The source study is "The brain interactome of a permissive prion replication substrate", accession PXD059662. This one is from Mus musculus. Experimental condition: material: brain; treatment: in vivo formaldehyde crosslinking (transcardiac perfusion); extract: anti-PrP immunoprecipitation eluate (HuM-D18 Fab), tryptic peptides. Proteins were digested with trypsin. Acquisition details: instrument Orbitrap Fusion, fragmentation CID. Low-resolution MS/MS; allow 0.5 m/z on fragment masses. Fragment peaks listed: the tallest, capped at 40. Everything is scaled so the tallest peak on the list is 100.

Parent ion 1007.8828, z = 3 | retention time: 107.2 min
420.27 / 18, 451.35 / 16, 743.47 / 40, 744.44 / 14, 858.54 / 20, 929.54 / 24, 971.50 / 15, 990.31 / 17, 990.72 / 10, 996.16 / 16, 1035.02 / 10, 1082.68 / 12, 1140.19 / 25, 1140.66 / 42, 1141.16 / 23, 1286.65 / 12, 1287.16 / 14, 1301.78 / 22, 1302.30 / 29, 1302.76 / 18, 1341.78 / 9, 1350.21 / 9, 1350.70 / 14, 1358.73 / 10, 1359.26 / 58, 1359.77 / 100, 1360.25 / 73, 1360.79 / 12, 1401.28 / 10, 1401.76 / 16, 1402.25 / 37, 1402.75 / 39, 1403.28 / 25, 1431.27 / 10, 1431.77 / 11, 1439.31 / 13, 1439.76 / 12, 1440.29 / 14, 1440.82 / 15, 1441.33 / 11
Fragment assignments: y1 at 451.35, y3 at 743.47, y4 at 858.54, y5 at 929.54, y18++ at 1301.78, b1 at 420.27, b6 at 971.50, b10 at 1359.77, b16++ at 1140.19, b18++ at 1286.65, y7-NH3 at 1431.77, y14++ or b15++ at 1082.68, y3 isotope at 744.44
Candidate: (+304.21)-DSTYSLSSTLTLSK(+304.21)ADYEK(+304.21) - strong
Chemical formula: C112[13C]21H217N30[15N]3O45; Error: -1.9 ppm; Share of listed intensity explained: 37%; Cleavages seen: 7 of 18; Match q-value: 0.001; Neutral mass: 3020.627 Da